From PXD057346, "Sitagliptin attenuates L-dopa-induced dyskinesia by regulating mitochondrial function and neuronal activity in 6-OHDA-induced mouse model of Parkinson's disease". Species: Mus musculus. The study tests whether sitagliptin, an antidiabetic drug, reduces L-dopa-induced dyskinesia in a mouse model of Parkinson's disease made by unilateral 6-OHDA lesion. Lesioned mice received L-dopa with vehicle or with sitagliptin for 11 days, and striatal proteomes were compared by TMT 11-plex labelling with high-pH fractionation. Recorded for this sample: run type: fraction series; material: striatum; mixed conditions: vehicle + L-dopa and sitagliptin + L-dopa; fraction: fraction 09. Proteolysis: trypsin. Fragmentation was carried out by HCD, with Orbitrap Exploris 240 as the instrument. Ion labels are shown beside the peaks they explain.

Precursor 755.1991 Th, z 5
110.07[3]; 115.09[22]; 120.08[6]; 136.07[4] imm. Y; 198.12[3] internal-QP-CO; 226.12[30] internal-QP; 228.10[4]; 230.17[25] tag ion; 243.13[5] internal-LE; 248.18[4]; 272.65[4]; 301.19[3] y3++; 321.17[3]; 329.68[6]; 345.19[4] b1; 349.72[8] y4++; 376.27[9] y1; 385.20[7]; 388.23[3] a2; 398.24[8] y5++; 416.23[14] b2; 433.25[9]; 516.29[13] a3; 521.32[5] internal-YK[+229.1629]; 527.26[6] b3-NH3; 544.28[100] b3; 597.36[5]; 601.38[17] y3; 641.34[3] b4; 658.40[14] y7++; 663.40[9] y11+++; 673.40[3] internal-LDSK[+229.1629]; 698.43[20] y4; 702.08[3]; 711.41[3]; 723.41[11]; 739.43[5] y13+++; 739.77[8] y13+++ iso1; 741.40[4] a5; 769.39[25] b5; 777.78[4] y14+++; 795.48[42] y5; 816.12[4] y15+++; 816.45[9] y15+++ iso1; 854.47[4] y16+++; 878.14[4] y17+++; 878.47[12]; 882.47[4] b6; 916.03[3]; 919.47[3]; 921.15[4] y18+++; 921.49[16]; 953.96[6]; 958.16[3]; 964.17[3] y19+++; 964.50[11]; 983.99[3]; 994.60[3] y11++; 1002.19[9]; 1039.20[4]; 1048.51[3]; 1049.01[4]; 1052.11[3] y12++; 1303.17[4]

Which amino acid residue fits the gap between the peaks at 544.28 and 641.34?
Measured gap 97.06 versus residue mass 97.05: a match to proline (P).

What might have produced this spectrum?
  [+229.1629]-DAQPQLEEADDDLDSK[+229.1629]LN[+0.9840]YK[+229.1629]PPPQK[+229.1629] [fairly high]

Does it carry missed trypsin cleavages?
missed=1; after K16.

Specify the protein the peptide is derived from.
Rho GDP-dissociation inhibitor 2 (Arhgdib, Q61599), residues 5 to 29.

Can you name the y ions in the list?
y1, y3, y4, y5, y7, y11, y12, y13, y14, y15, y16, y17, y18 and y19.

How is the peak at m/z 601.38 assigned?
The m/z 601.38 peak is y3, meaning the last 3 residues (PQK), charge 1+.